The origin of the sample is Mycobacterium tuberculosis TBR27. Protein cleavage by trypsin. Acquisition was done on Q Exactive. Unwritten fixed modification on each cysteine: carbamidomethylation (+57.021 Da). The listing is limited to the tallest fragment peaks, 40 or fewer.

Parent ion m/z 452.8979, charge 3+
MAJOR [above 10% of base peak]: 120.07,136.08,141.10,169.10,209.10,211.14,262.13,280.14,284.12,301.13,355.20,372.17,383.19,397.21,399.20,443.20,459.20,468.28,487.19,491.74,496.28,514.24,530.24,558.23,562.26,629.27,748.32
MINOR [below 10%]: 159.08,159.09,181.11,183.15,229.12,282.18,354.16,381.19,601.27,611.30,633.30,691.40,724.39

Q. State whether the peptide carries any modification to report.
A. None to report.

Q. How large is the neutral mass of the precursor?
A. Mass (neutral) 1355.672 Da, computed as (m/z − 1.00728) × 3.

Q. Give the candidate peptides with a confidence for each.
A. IPADVIDAYHAAT (prob. 0.99)

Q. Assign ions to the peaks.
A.
y1: 120.07
immonium Y: 136.08
a2: 183.15
b2: 211.14
HAA internal: 280.14
b3: 282.18
PAD internal: 284.12
AYH internal: 372.17
y4-H2O: 381.19
PADV internal: 383.19
b4: 397.21
y4: 399.20
AYHA internal: 443.20
a5: 468.28
DAYH internal: 487.19
b5: 496.28
y5: 562.26
PADVID internal: 611.30
y6: 633.30
b7: 724.39
y7: 748.32

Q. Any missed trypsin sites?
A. Missed cleavages: none.

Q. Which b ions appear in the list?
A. b2, b3, b4, b5 and b7.

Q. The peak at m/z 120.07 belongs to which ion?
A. The signal at m/z 120.07 is annotated y1: the last residue (T), charge 1+.